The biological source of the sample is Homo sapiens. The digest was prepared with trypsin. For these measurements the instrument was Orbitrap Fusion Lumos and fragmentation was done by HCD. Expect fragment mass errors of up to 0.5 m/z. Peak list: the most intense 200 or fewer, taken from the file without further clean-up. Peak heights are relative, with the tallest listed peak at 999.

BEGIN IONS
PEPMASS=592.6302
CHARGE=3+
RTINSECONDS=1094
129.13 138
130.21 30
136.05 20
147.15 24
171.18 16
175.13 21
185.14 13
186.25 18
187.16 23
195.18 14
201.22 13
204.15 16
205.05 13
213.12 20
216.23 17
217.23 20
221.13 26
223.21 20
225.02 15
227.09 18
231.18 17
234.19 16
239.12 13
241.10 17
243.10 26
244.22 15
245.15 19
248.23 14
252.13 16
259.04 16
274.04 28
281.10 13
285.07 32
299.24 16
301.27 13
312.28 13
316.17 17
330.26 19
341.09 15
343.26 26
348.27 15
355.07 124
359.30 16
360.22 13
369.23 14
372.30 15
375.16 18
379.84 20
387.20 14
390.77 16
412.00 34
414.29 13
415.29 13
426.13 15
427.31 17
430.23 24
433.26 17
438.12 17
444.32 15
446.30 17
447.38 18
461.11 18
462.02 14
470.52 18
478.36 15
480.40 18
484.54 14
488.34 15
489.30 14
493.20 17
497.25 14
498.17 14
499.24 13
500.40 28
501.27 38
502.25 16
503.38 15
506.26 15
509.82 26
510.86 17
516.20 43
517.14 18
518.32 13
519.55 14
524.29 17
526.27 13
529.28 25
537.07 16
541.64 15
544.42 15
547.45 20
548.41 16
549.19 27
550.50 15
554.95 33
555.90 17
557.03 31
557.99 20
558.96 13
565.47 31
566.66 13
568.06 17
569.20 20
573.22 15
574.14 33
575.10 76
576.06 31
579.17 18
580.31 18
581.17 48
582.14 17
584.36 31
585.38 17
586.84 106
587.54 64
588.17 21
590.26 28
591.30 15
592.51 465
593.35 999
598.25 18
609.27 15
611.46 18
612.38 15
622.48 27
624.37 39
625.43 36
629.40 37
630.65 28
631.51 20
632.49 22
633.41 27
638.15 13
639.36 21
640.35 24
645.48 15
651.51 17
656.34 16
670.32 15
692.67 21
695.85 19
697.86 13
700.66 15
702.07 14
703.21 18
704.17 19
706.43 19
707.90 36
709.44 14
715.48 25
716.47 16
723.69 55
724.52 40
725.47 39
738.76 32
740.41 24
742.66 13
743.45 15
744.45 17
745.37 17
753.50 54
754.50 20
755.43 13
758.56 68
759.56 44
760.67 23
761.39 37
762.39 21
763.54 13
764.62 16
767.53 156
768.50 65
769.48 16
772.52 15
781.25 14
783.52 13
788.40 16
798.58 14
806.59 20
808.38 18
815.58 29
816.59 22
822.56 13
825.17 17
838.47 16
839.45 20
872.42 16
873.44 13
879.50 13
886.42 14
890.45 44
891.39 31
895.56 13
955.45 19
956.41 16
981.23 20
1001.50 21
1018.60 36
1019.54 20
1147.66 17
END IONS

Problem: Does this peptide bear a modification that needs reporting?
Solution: None.

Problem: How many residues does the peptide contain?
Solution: Residue count: 16.

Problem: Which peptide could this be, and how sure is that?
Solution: GGKSGELEQEEERLSK (prob. 99%)

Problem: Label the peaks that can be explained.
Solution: 129.13 -> y1-H2O; 147.15 -> y1; 234.19 -> y2; 243.10 -> b3; 387.20 -> b5; 516.20 -> b6; 517.14 -> b6 iso1; 586.84 -> parent-H2O^3; 629.40 -> b7; 632.49 -> y5; 723.69 -> y12^2; 761.39 -> y6; 762.39 -> y6 iso1; 767.53 -> y13^2; 815.58 -> b15^2; 886.42 -> b9; 890.45 -> y7; 891.39 -> y7 iso1; 1018.60 -> y8; 1019.54 -> y8 iso1; 1147.66 -> y9

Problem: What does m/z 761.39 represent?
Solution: It is y6 at m/z 761.39: the last 6 residues (EERLSK), charge 1+.

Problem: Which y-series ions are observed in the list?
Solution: y1, y2, y5, y6, y7, y8, y9, y12 and y13.

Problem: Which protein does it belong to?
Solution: Chromogranin-A (CHGA, P10645), residues 319 to 334.